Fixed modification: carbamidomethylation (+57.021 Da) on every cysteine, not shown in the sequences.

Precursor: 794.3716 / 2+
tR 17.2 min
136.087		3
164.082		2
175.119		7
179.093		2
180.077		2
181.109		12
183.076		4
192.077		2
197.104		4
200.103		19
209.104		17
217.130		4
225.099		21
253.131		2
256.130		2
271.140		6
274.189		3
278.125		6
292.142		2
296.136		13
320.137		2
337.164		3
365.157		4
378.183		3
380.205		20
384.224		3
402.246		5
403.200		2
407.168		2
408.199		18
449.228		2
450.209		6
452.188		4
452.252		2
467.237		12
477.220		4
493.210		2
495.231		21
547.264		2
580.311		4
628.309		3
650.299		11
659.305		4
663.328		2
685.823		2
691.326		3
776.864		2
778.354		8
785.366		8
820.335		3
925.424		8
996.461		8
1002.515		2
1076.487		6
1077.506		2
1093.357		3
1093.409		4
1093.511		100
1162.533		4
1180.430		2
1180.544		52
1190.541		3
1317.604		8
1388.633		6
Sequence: AQAHSPAFSCEQVR
Reliability: secure
Competing matches: none close
Cleavages seen: 11 of 13; Organism: Homo sapiens; Order not shown by the fragments: A1-Q2, C10-E11
Ions assigned: y1 at 175.119; int. AH-CO at 181.109; b2-NH3 at 183.076; int. HS-CO at 197.104; b2 at 200.103; int. AH at 209.104; int. HS at 225.099; b3-H2O at 253.131; int. SPA at 256.130; b3 at 271.140; y2 at 274.189; int. AHS-H2O at 278.125; int. AHS at 296.136; int. QAH at 337.164; a4 at 380.205; y3 at 402.246; int. SPAF at 403.200; b4 at 408.199; a5 at 467.237; b5-H2O at 477.220; b5 at 495.231; y9²⁺ at 547.264; y11-H2O²⁺ at 650.299; y11²⁺ at 659.305; b7 at 663.328; y12-H2O²⁺ at 685.823; y5 at 691.326; y6 at 778.354; prec-H2O²⁺ at 785.366; y7 at 925.424; y8 at 996.461; y9-NH3 at 1076.487; y9 at 1093.511; y10-H2O at 1162.533; y10 at 1180.544; y11 at 1317.604; y12 at 1388.633

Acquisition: This sample is of Homo sapiens origin. Conditions of this sample: clinical group: histologically normal; time: adult; material: monocytes; extract: basic reversed-phase peptide fractionation; method: basic reversed-phase fractionation, LTQ Orbitrap Elite; fraction: 25. Fragmentation method: HCD.